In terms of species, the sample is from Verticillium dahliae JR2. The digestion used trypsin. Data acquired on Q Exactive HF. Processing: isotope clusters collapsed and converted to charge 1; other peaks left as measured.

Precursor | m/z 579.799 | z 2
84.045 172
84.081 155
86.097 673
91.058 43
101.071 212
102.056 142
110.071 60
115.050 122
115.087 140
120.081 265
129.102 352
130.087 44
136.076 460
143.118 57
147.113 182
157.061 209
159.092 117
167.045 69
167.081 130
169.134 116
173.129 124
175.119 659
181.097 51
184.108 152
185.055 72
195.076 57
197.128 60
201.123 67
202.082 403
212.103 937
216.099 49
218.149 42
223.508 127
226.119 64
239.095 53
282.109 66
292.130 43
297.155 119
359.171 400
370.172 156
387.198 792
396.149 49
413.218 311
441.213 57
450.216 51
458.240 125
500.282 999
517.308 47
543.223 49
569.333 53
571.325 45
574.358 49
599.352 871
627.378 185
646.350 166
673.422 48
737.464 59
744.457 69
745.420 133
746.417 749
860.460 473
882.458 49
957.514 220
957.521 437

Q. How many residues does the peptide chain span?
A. A total of 10 residues.

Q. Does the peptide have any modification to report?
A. The answer is no.

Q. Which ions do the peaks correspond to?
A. y1 at 175.119, y3 at 387.198, y4 at 500.282, y5 at 599.352, y6 at 746.417, y7 at 860.460, y8 at 957.514, b2 at 202.082, y3-17 at 370.172, b2-17 at 185.055, b3-17 at 282.109, b4-17 at 396.149, b5-17 at 543.223, int NP-28 at 184.108, int NP at 212.103, int PNF at 359.171, int PNFV at 458.240, int PNFVL at 571.325, L/I immonium at 86.097, F immonium at 120.081

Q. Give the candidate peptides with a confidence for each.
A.
1. SNPNFVLPDR, 99%